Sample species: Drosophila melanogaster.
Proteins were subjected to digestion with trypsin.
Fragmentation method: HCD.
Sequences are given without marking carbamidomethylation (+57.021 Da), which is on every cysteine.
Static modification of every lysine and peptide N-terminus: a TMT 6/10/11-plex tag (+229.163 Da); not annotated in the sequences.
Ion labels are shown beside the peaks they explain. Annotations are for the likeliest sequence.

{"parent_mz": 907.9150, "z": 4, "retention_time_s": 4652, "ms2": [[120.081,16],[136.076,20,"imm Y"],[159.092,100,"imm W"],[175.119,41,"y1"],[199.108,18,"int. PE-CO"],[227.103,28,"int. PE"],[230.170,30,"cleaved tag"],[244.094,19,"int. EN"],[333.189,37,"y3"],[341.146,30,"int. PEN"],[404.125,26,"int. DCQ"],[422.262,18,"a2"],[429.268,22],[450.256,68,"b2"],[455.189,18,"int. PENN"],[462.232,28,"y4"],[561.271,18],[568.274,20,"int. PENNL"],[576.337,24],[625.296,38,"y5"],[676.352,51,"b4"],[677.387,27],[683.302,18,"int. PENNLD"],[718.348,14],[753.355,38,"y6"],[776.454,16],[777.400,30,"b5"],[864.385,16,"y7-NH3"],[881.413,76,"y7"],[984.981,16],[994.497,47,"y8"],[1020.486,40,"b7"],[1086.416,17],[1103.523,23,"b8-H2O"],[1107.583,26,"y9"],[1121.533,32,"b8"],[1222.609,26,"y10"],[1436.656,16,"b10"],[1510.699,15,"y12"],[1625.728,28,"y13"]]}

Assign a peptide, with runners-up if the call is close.
GYPETENTWEPENNLDCQDLIQQYEASR
Posterior probability: 0.99

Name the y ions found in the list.
y1, y3, y4, y5, y6, y7, y8, y9, y10, y12 and y13.